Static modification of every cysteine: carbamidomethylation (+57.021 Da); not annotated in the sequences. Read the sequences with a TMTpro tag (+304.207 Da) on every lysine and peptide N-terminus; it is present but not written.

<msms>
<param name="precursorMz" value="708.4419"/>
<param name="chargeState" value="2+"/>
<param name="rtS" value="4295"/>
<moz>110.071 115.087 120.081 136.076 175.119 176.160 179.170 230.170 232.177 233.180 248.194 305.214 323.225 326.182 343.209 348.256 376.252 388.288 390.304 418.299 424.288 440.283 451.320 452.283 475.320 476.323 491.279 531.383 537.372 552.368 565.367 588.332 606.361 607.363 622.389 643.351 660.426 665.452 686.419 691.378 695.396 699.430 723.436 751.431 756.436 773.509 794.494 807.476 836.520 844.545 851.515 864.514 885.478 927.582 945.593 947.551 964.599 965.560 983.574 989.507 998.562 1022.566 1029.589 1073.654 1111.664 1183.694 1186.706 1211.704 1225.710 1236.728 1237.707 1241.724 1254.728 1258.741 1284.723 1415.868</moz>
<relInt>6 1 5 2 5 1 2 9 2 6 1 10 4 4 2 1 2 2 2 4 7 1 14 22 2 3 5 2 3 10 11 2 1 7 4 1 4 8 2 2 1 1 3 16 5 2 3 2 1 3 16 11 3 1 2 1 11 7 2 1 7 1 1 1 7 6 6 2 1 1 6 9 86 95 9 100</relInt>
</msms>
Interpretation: FIGELTK (high)
PTMs: only the fixed ones
Intensity explained: 43%
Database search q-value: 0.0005
Precursor neutral mass: 1414.869 Da
Stretches of unproven order: none
What each peak is: imm. F at 120.081, intact tag at 305.214, a1 at 424.288, y1 at 451.320, b1 at 452.283, a2 at 537.372, y2 at 552.368, b2 at 565.367, b3 at 622.389, y3 at 665.452, precursor-H2O^2 at 699.430, a4 at 723.436, b4 at 751.431, y4 at 794.494, a5 at 836.520, y5 at 851.515, b5 at 864.514, b6-H2O at 947.551, y6 at 964.599, b6 at 965.560, precursor at 1415.868

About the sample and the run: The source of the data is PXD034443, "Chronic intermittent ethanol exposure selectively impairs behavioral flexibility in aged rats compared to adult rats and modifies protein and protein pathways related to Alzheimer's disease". In terms of species, the sample is from Rattus norvegicus. The sample: material: hippocampus; time: aged (70 weeks old at start); tmt mix: ethanol gavage and water gavage rats; fraction: 13. Enzyme used for proteolysis: trypsin. The instrument in this experiment was Q Exactive HF.